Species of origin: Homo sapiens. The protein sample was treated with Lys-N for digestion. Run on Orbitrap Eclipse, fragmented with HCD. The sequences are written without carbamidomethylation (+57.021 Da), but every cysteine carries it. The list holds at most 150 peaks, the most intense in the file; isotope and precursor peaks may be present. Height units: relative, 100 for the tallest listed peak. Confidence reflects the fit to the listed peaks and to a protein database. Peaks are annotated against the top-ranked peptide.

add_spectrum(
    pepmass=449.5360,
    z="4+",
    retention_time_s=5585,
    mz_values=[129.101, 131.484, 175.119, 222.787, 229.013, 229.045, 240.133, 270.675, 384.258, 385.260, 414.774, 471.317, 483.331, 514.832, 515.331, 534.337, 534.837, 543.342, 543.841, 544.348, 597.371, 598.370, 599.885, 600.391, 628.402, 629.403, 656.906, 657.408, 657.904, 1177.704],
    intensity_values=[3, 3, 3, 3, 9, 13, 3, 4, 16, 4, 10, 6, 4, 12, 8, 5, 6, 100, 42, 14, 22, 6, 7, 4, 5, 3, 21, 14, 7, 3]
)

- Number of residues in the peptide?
  18 amino acid residues.

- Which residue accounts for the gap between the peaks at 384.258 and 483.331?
  The two peaks differ by 99.073; this matches valine (V), residue mass 99.068.

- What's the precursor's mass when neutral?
  1794.115 Da, which is the difference m/z − 1.00728 multiplied by 4.

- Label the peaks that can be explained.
  543.342 y10(2+), 543.841 y10(2+) M+1, 597.371 b7, 656.906 y13(2+), 384.258 b4, 657.408 y13(2+) M+1, 544.348 y10(2+) M+2, 514.832 y9(2+), 414.774 y7(2+), 515.331 y9(2+) M+1, 599.885 y11(2+), 657.904 y13(2+) M+2, 471.317 y8(2+), 534.837 y10-18(2+) M+1, 598.370 b7 M+1, 534.337 y10-18(2+), 628.402 y12(2+), 483.331 b5, 600.391 y11(2+) M+1, 385.260 b4 M+1, 270.675 b6(2+), 175.119 y1

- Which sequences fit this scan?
  KALAVGGLGSIIRVLTAR
How sure: confident, 99%

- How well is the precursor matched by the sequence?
  Referenced to the computed m/z of 449.5374, the error is -3.0 ppm.